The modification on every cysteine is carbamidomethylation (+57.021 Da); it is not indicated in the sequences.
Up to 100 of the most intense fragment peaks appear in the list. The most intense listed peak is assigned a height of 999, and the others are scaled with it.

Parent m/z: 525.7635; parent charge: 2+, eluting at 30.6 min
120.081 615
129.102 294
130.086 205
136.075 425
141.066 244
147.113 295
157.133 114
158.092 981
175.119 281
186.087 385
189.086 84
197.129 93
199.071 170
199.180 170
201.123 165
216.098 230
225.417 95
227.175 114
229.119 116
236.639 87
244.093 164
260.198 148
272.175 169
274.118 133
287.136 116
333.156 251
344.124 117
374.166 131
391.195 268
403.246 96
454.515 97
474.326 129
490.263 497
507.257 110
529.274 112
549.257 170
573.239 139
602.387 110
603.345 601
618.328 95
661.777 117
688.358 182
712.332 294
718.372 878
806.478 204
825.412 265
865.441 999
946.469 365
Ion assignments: 120.081 is imm. F, 158.092 is a2, 175.119 is y1, 186.087 is b2, 201.123 is DI-CO internal, 229.119 is DI internal, 287.136 is y2-NH3, 333.156 is b3, 374.166 is y3-NH3, 391.195 is y3, 490.263 is y4, 603.345 is y5, 718.372 is y6, 865.441 is y7
Peptide call: NAFDIVSER
Certainty: 0.99
Elemental formula: C45H71N13O16
Monoisotopic mass: 1049.5142 Da
Precursor mass error: -1.6 ppm
Explained intensity: 52%
Backbone bonds with an ion: 6 of 8
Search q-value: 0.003
Precursor neutral mass: 1049.512 Da
Specificity: one end was not made by the enzyme

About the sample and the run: Proteolysis: trypsin. The fragmentation method was HCD, and the measurements were made on Q Exactive HF.